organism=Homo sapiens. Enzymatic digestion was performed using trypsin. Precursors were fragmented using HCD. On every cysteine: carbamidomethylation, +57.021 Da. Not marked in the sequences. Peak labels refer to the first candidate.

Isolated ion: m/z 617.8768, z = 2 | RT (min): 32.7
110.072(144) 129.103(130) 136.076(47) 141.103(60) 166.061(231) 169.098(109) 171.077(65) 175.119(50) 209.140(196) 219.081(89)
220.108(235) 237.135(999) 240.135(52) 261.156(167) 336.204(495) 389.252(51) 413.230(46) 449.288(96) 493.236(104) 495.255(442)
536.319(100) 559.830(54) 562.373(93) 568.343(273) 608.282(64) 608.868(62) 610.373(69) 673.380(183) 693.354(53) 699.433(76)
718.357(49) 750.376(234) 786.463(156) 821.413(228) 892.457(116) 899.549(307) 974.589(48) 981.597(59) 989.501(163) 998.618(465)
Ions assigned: 261.156 y2 +NK | 389.252 y3 +K | 536.319 y4 +F | 673.380 y5 +H | 786.463 y6 +L | 899.549 y7 +I | 998.618 y8 +V | 568.343 y9++ +H | 237.135 b2 +VH | 336.204 b3 +V | 449.288 b4 +I | 562.373 b5 +L | 699.433 b6 +H | 974.589 b8 +FK | 129.103 y1-H2O | 981.597 y8-NH3 | 559.830 y9-NH3++ | 209.140 a2 | 608.868 precursor-H2O++ | 413.230 int HFK | 110.072 Imm-H
Assignment: VHVILHFKNK
Probability correct: 0.99
Other possibilities: none
Calculated monoisotopic mass: 1233.7346 Da
Mass error: +3.6 ppm
Share of listed intensity explained: 63%
Bond coverage: 8 of 9
Protein match: Calreticulin-3 (CALR3, Q96L12)
Measured neutral mass: 1233.739 Da